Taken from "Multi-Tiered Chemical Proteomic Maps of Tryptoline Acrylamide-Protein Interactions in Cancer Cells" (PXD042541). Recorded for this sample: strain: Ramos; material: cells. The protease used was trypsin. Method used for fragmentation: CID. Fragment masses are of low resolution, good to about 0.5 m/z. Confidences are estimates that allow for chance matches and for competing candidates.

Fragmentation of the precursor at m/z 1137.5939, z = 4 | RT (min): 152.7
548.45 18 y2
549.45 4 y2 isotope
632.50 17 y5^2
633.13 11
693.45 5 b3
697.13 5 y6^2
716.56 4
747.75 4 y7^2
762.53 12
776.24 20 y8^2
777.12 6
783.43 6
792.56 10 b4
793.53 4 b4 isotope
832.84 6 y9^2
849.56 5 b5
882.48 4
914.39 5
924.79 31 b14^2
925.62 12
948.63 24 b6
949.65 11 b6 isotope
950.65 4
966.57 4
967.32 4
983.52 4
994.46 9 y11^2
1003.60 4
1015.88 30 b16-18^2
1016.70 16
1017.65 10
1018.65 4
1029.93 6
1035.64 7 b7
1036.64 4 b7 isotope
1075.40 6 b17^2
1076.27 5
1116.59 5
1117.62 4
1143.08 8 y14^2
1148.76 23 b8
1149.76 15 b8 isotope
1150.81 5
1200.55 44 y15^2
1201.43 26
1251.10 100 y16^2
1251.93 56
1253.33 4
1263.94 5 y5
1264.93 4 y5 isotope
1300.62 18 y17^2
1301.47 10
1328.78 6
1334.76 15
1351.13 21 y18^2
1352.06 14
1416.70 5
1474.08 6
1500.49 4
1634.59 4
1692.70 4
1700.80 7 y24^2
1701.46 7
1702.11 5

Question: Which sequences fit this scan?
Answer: [+304.2071]-IC[+57.0215]DVGVSLPLDENMTVTDPEAC[+57.0215]YIGTEPWK[+304.2071]PK[+304.2071] - 0.99

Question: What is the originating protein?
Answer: Lymphokine-activated killer T-cell-originated protein kinase (PBK, Q96KB5), residues 184 to 215.